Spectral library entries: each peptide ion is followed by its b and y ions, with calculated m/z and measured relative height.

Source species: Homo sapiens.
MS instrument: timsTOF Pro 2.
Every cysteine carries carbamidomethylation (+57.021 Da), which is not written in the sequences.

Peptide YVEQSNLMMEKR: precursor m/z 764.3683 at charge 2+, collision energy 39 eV
Mz 263.1390 | i 80 | annotation b(2)
Mz 303.2139 | i 71 | annotation y(2)
Mz 392.1816 | i 73 | annotation b(3)
Mz 432.2565 | i 66 | annotation y(3)
Mz 563.2970 | i 76 | annotation y(4)
Mz 694.3375 | i 77 | annotation y(5)
Mz 807.4216 | i 55 | annotation y(6)
Mz 834.3992 | i 77 | annotation b(7)
Mz 921.4645 | i 73 | annotation y(7)
Mz 965.4397 | i 46 | annotation b(8)
Mz 1008.4965 | i 86 | annotation y(8)
Mz 1136.5551 | i 25 | annotation y(9)
Mz 1265.5977 | i 100 | annotation y(10)

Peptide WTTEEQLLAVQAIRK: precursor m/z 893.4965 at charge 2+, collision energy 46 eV
Mz 288.1343 | i 28 | annotation b(2)
Mz 303.2139 | i 87 | annotation y(2)
Mz 389.1819 | i 42 | annotation b(3)
Mz 416.2980 | i 49 | annotation y(3)
Mz 487.3351 | i 57 | annotation y(4)
Mz 615.3937 | i 37 | annotation y(5)
Mz 647.2672 | i 55 | annotation b(5)
Mz 714.4621 | i 49 | annotation y(6)
Mz 775.3257 | i 50 | annotation b(6)
Mz 785.4992 | i 52 | annotation y(7)
Mz 888.4098 | i 63 | annotation b(7)
Mz 898.5833 | i 72 | annotation y(8)
Mz 1001.4938 | i 91 | annotation b(8)
Mz 1011.6673 | i 100 | annotation y(9)
Mz 1072.5310 | i 91 | annotation b(9)
Mz 1139.7260 | i 47 | annotation y(10)
Mz 1171.5994 | i 45 | annotation b(10)
Mz 1268.7686 | i 65 | annotation y(11)
Mz 1397.8110 | i 20 | annotation y(12)
Mz 1498.8588 | i 19 | annotation y(13)

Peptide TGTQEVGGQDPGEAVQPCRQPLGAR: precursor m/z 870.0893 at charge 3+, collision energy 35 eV
Mz 517.2253 | i 48 | annotation b(5)
Mz 616.2937 | i 78 | annotation b(6)
Mz 673.3151 | i 60 | annotation b(7)
Mz 818.4229 | i 71 | annotation y(15)++
Mz 968.4763 | i 59 | annotation y(18)++
Mz 973.4221 | i 97 | annotation b(10)
Mz 996.9871 | i 100 | annotation y(19)++
Mz 1046.5212 | i 59 | annotation y(20)++

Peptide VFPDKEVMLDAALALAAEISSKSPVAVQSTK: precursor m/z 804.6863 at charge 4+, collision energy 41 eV
Mz 344.1969 | i 21 | annotation b(3)
Mz 463.2511 | i 44 | annotation y(4)
Mz 562.3195 | i 42 | annotation y(5)
Mz 609.8381 | i 58 | annotation y(12)++
Mz 658.8314 | i 100 | annotation b(12)++
Mz 666.3801 | i 77 | annotation y(13)++
Mz 766.4199 | i 76 | annotation y(15)++
Mz 801.9385 | i 35 | annotation y(16)++
Mz 815.4298 | i 14 | annotation b(7)
Mz 858.4805 | i 59 | annotation y(17)++
Mz 893.9991 | i 72 | annotation y(18)++
Mz 916.5098 | i 8 | annotation y(9)
Mz 950.5411 | i 54 | annotation y(19)++
Mz 1021.5782 | i 7 | annotation y(21)++
Mz 1044.6047 | i 9 | annotation y(10)
Mz 1059.5543 | i 51 | annotation b(9)
Mz 1079.0917 | i 39 | annotation y(22)++
Mz 1174.5813 | i 55 | annotation b(10)
Mz 1218.6688 | i 26 | annotation y(12)
Mz 1331.7529 | i 51 | annotation y(13)

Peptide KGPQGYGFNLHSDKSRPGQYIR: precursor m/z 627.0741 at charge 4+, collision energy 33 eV
Mz 552.8173 | i 92 | annotation y(9)++
Mz 610.3307 | i 58 | annotation y(10)++
Mz 653.8467 | i 100 | annotation y(11)++
Mz 688.3413 | i 32 | annotation b(7)
Mz 701.3309 | i 64 | annotation b(13)++
Mz 722.3762 | i 68 | annotation y(12)++
Mz 733.3992 | i 7 | annotation y(6)
Mz 835.4097 | i 36 | annotation b(8)
Mz 889.5002 | i 12 | annotation y(7)
Mz 909.4739 | i 40 | annotation y(15)++
Mz 935.4714 | i 30 | annotation b(17)++
Mz 937.9846 | i 35 | annotation y(16)++
Mz 949.4526 | i 12 | annotation b(9)
Mz 1062.5367 | i 43 | annotation b(10)

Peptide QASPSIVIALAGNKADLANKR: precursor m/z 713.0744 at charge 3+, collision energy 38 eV
Mz 417.2568 | i 30 | annotation y(3)
Mz 488.2939 | i 35 | annotation y(4)
Mz 543.8044 | i 67 | annotation y(10)++
Mz 579.3229 | i 36 | annotation y(11)++
Mz 635.8649 | i 56 | annotation y(12)++
Mz 671.3835 | i 39 | annotation y(13)++
Mz 716.4050 | i 15 | annotation y(6)
Mz 727.9255 | i 32 | annotation y(14)++
Mz 777.4597 | i 54 | annotation y(15)++
Mz 787.4421 | i 20 | annotation y(7)
Mz 796.4564 | i 30 | annotation b(8)
Mz 834.0018 | i 44 | annotation y(16)++
Mz 877.5178 | i 58 | annotation y(17)++
Mz 915.5370 | i 22 | annotation y(8)
Mz 926.0442 | i 100 | annotation y(18)++
Mz 969.5602 | i 65 | annotation y(19)++
Mz 1005.0787 | i 50 | annotation y(20)++
Mz 1051.6146 | i 25 | annotation b(11)
Mz 1086.6014 | i 11 | annotation y(10)
Mz 1157.6385 | i 20 | annotation y(11)
Mz 1270.7227 | i 30 | annotation y(12)

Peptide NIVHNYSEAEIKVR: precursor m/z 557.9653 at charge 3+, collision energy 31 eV
Mz 228.1343 | i 39 | annotation b(2)
Mz 258.1868 | i 100 | annotation y(4)++
Mz 274.1874 | i 55 | annotation y(2)
Mz 327.2027 | i 23 | annotation b(3)
Mz 358.2267 | i 44 | annotation y(6)++
Mz 402.2823 | i 60 | annotation y(3)
Mz 464.2616 | i 22 | annotation b(4)
Mz 466.2640 | i 44 | annotation y(8)++
Mz 514.7434 | i 36 | annotation b(9)++
Mz 515.3664 | i 30 | annotation y(4)
Mz 578.3045 | i 17 | annotation b(5)
Mz 604.8171 | i 73 | annotation y(10)++
Mz 644.4090 | i 69 | annotation y(5)
Mz 673.3466 | i 36 | annotation y(11)++
Mz 715.4461 | i 44 | annotation y(6)
Mz 722.8808 | i 64 | annotation y(12)++
Mz 741.3679 | i 50 | annotation b(6)
Mz 779.4229 | i 27 | annotation y(13)++
Mz 828.3999 | i 37 | annotation b(7)
Mz 844.4887 | i 53 | annotation y(7)
Mz 931.5207 | i 21 | annotation y(8)
Mz 957.4424 | i 40 | annotation b(8)
Mz 1028.4796 | i 32 | annotation b(9)
Mz 1094.5841 | i 11 | annotation y(9)
Mz 1208.6270 | i 22 | annotation y(10)
Mz 1270.6062 | i 9 | annotation b(11)

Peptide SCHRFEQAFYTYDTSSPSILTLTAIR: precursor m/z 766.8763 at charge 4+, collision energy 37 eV
Mz 359.2401 | i 46 | annotation y(3)
Mz 460.2878 | i 48 | annotation y(4)
Mz 473.2034 | i 52 | annotation b(7)++
Mz 508.7220 | i 100 | annotation b(8)++
Mz 542.8399 | i 58 | annotation y(10)++
Mz 573.3719 | i 34 | annotation y(5)
Mz 582.2562 | i 20 | annotation b(9)++
Mz 663.7878 | i 41 | annotation b(10)++
Mz 674.4196 | i 56 | annotation y(6)
Mz 688.2984 | i 44 | annotation b(5)
Mz 714.3117 | i 40 | annotation b(11)++
Mz 787.5036 | i 29 | annotation y(7)
Mz 795.8433 | i 40 | annotation b(12)++
Mz 817.3410 | i 19 | annotation b(6)
Mz 853.3568 | i 97 | annotation b(13)++
Mz 900.5877 | i 42 | annotation y(8)
Mz 903.8807 | i 39 | annotation b(14)++
Mz 945.3995 | i 30 | annotation b(7)
Mz 947.3967 | i 38 | annotation b(15)++
Mz 987.6197 | i 29 | annotation y(9)
Mz 990.9127 | i 41 | annotation b(16)++
Mz 1016.4366 | i 56 | annotation b(8)
Mz 1084.6725 | i 43 | annotation y(10)
Mz 1163.5051 | i 28 | annotation b(9)
Mz 1196.0392 | i 51 | annotation b(20)++
Mz 1258.7366 | i 27 | annotation y(12)
Mz 1427.6161 | i 31 | annotation b(11)
Mz 1590.6794 | i 27 | annotation b(12)

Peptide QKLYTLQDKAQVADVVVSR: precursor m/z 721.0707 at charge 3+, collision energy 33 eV
Mz 181.1133 | i 5 | annotation y(3)++
Mz 370.2449 | i 15 | annotation b(3)
Mz 559.3562 | i 49 | annotation y(5)
Mz 586.3433 | i 100 | annotation y(11)++
Mz 634.3559 | i 52 | annotation b(5)
Mz 643.8568 | i 43 | annotation y(12)++
Mz 674.3832 | i 59 | annotation y(6)
Mz 707.8860 | i 34 | annotation y(13)++
Mz 708.8959 | i 46 | annotation b(12)++
Mz 744.4145 | i 56 | annotation b(13)++
Mz 745.4203 | i 46 | annotation y(7)
Mz 747.4399 | i 44 | annotation b(6)
Mz 764.4281 | i 65 | annotation y(14)++
Mz 814.9520 | i 49 | annotation y(15)++
Mz 844.4887 | i 49 | annotation y(8)
Mz 896.4836 | i 40 | annotation y(16)++
Mz 953.0256 | i 49 | annotation y(17)++
Mz 972.5472 | i 35 | annotation y(9)
Mz 1043.5844 | i 21 | annotation y(10)
Mz 1171.6793 | i 34 | annotation y(11)

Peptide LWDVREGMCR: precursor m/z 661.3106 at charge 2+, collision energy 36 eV
Mz 300.1707 | i 100 | annotation b(2)
Mz 415.1976 | i 92 | annotation b(3)
Mz 523.2115 | i 97 | annotation y(4)
Mz 652.2542 | i 48 | annotation y(5)
Mz 670.3671 | i 66 | annotation b(5)
Mz 799.4097 | i 53 | annotation b(6)
Mz 987.4717 | i 64 | annotation b(8)

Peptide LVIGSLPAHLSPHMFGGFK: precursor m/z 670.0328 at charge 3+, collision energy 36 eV
Mz 294.1812 | i 53 | annotation y(2)
Mz 383.2653 | i 42 | annotation b(4)
Mz 555.2925 | i 35 | annotation y(5)
Mz 661.8826 | i 55 | annotation b(13)++
Mz 686.3331 | i 35 | annotation y(6)
Mz 713.3585 | i 57 | annotation y(13)++
Mz 769.9005 | i 100 | annotation y(14)++
Mz 823.3920 | i 55 | annotation y(7)
Mz 841.9272 | i 44 | annotation y(16)++
Mz 898.4692 | i 47 | annotation y(17)++
Mz 920.4447 | i 31 | annotation y(8)
Mz 1007.4767 | i 46 | annotation y(9)
Mz 1120.5608 | i 29 | annotation y(10)